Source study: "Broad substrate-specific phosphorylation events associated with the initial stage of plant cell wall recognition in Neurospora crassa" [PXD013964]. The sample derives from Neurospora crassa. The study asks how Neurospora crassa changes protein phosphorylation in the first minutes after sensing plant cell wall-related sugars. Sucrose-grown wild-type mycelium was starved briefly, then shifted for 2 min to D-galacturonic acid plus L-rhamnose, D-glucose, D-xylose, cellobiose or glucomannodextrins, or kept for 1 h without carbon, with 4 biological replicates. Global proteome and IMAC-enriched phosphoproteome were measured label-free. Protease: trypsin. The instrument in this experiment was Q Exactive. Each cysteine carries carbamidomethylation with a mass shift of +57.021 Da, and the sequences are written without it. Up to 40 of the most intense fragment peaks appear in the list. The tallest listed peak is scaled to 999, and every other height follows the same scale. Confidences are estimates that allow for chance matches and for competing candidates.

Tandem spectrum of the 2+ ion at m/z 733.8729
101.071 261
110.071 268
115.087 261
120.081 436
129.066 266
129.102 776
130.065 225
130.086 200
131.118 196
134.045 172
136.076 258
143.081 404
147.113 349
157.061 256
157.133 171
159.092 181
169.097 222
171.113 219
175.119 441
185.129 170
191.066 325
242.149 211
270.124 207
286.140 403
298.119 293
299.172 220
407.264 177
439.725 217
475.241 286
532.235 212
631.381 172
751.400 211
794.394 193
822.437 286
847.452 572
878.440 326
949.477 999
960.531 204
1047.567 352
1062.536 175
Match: SSGSTSLSEIETLR
Confidence: 90%
Lower-ranked matches: none found
Elemental formula: C59H103N17O26; Calculated monoisotopic mass: 1465.7260 Da; Mass error: +3.6 ppm; Intensity explained: 17%; Source protein: Uncharacterized protein (NCU04059, Q7RZF8); Protein's organism: Neurospora crassa; Precursor neutral mass: 1465.731 Da; Order taken from the database: S1-T5, S8-E9, I10-L13
Peaks accounted for: 157.061 b2-H2O, 175.119 y1, 631.381 y5, 847.452 y7, 960.531 y8, 1047.567 y9